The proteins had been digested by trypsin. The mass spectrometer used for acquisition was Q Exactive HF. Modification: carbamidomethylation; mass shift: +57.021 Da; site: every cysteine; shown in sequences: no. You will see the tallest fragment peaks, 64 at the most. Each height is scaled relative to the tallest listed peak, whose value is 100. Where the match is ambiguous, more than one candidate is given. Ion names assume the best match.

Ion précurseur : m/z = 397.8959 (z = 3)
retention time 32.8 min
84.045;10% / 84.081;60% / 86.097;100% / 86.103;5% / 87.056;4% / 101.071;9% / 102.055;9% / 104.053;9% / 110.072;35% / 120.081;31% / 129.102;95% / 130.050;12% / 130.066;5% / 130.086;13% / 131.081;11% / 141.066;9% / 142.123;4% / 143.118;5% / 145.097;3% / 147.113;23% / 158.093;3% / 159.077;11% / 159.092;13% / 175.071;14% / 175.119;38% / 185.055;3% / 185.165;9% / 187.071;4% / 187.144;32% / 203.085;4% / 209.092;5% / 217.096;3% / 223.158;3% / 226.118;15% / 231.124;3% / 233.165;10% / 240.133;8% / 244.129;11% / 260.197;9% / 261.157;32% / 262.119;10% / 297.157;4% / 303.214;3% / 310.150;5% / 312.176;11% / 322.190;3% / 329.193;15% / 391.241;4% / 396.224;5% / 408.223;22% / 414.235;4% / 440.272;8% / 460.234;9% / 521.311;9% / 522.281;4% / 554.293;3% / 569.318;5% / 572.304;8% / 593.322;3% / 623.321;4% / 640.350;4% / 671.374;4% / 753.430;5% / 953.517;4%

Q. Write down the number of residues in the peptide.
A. The peptide is 11 residues long.

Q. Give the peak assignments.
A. {"86.097": "imm. L/I", "129.102": "y1-18", "84.081": "imm. K-17", "261.157": "y2", "120.081": "imm. F", "147.113": "y1", "408.223": "y3", "130.086": "y1-17", "159.077": "a2", "131.081": "y2(2+)", "244.129": "y2-17", "84.045": "imm. E-18", "521.311": "y4", "102.055": "imm. E", "572.304": "b6", "396.224": "b4-18", "297.157": "b3-18", "87.056": "imm. N", "671.374": "b7", "187.071": "b2", "414.235": "b4", "554.293": "b6-18"}

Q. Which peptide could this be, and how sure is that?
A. {"GEKVTGVIFNK": 0.99}

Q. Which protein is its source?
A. 30S ribosomal protein S1 (SAMN04488557_0384, A0A1I7MV01, Hyphomicrobium facile), residues 117 to 127 (shared; other genes: 1).

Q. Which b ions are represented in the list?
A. b2, b4, b6 and b7.

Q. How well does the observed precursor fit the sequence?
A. Calc. m/z 397.8959, error 0.0 ppm.

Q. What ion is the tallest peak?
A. At m/z 86.097 the ion is imm. L/I, which denotes the immonium ion of leucine or isoleucine.